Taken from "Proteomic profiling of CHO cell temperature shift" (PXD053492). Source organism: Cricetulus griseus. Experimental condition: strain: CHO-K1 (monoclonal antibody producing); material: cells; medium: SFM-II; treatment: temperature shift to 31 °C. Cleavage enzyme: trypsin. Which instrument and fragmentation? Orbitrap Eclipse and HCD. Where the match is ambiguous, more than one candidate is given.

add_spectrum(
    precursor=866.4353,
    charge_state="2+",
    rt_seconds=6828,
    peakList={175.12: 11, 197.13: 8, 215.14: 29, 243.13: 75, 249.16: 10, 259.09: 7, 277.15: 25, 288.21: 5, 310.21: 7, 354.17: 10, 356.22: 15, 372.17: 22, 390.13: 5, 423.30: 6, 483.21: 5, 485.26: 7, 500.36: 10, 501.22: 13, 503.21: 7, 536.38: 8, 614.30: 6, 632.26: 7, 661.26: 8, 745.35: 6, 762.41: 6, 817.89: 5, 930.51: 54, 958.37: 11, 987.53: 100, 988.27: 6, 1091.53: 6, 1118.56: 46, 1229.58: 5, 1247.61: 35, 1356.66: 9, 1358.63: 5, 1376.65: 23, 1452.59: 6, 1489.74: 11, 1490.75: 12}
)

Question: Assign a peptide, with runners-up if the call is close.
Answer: IELEEMGPSMDLVLR (prob. 0.99)

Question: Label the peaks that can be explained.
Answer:
175.12: y1+
288.21: y2+
500.36: y4+
930.51: y8+
987.53: y9+
1118.56: y10+
1247.61: y11+
1376.65: y12+
1489.74: y13+
243.13: b2+
356.22: b3+
485.26: b4+
614.30: b5+
1358.63: y12-H2O+
215.14: a2+
259.09: EE internal
354.17: ELE-H2O internal
372.17: ELE internal
390.13: EEM internal
501.22: ELEE internal
1490.75: y13+ isotope

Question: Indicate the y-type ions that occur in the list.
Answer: y1, y2, y4, y8, y9, y10, y11, y12 and y13.

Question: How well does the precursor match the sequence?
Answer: Calculated m/z 866.4364 implies an error of -1.3 ppm.